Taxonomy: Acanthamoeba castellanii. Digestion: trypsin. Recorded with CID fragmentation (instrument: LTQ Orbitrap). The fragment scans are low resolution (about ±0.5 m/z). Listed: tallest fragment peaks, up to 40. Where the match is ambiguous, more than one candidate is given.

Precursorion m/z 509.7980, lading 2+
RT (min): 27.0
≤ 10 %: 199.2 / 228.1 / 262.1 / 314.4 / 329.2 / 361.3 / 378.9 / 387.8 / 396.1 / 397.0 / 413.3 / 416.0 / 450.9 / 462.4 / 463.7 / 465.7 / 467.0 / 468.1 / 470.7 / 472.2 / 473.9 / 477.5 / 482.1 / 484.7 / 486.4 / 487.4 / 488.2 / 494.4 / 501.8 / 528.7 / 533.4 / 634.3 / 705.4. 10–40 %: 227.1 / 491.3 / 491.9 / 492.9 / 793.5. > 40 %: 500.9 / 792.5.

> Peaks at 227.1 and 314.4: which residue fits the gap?
The observed gap, 87.3, agrees with the residue mass of serine (S), 87.0.

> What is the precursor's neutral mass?
Mass (neutral) 1017.581 Da, computed as (m/z − 1.00728) × 2.

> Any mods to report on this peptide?
No reportable modification.

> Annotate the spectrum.
262.1: y2, 361.3: y3, 462.4: y4, 533.4: y5, 705.4: y7, 792.5: y8, 227.1: b2, 314.4: b3, 486.4: b5, 199.2: a2, 500.9: prec-H2O²⁺, 487.4: b5 isotope, 793.5: y8 isotope

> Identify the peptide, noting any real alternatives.
LLSATATVSR
Certainty: firm

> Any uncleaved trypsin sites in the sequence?
No site was missed.

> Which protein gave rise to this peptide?
Eukaryotic porin protein (ACA1_105930, L8GMR7), residues 157 to 166.

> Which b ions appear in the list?
b2, b3 and b5.

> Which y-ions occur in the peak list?
y2, y3, y4, y5, y7 and y8.